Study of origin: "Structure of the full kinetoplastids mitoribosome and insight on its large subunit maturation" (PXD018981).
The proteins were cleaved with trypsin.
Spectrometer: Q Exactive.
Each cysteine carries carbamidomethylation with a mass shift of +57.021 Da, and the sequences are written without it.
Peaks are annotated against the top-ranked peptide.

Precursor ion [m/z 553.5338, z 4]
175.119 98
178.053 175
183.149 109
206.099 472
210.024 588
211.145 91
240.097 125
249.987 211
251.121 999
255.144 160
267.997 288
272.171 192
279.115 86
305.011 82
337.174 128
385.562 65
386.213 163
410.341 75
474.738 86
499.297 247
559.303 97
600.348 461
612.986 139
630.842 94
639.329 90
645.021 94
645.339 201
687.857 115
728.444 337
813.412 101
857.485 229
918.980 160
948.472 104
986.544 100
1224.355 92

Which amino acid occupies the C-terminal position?
Arginine [R].

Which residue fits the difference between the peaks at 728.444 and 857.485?
That is a gap of 129.041, so it matches glutamate (E) (residue mass 129.043).

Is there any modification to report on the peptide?
No.

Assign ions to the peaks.
y1	175.12
internal PI-CO	183.15
internal PI	211.15
a2	251.12
y2-NH3	255.14
y2	272.17
b2	279.12
y3	386.21
y4	499.30
internal PPINH	559.30
y5	600.35
y10++	630.84
y11++	687.86
y6	728.44
y13++	813.41
y7	857.49

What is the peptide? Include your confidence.
MFPPINHNFQQEKTLNPR
Reliability: 99%